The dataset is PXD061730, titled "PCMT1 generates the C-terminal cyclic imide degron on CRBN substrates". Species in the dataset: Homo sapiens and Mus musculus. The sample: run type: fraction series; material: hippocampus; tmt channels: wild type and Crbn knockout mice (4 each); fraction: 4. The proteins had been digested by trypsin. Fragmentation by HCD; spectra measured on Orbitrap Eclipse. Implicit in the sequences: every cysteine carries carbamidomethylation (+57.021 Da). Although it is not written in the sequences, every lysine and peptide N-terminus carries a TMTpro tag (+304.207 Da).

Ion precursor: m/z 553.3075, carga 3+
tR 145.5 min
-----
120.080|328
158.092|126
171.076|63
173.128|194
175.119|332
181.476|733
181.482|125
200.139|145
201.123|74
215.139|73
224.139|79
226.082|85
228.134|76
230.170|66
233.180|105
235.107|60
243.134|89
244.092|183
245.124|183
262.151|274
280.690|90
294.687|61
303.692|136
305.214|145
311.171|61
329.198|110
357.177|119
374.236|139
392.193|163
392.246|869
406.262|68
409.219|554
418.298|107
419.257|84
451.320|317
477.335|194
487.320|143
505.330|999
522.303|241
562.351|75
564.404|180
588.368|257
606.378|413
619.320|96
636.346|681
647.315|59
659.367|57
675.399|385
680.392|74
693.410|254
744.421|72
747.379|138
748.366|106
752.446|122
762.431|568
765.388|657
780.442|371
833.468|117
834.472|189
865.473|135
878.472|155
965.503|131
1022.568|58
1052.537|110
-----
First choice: SLTSSLENIFSR
Confidence: almost certain
Modifications: only the fixed ones | Molecular formula: C66[13C]7H121N17[15N]2O24 | Monoisotopic mass: 1656.9007 Da | Explained intensity: 75% | Cleavages seen: 11 of 11 | Order not shown by the fragments: none
Peak annotations: 120.080 is imm F; 158.092 is y1-NH3; 173.128 is SL-CO internal; 175.119 is y1; 200.139 is NI-CO internal; 201.123 is SL internal; 215.139 is LT internal; 226.082 is EN-H2O internal; 228.134 is NI internal; 235.107 is FS internal; 243.134 is LE internal; 244.092 is EN internal; 245.124 is y2-NH3; 262.151 is y2; 305.214 is intact tag; 357.177 is LEN internal; 392.193 is y3-NH3; 392.246 is b1; 409.219 is y3; 477.335 is a2; 487.320 is b2-H2O; 505.330 is b2; 522.303 is y4; 588.368 is b3-H2O; 606.378 is b3; 619.320 is y5-NH3; 636.346 is y5; 675.399 is b4-H2O; 693.410 is b4; 747.379 is y6-H2O; 748.366 is y6-NH3; 752.446 is a5; 762.431 is b5-H2O; 765.388 is y6; 780.442 is b5; 878.472 is y7; 965.503 is y8; 1022.568 is b7; 1052.537 is y9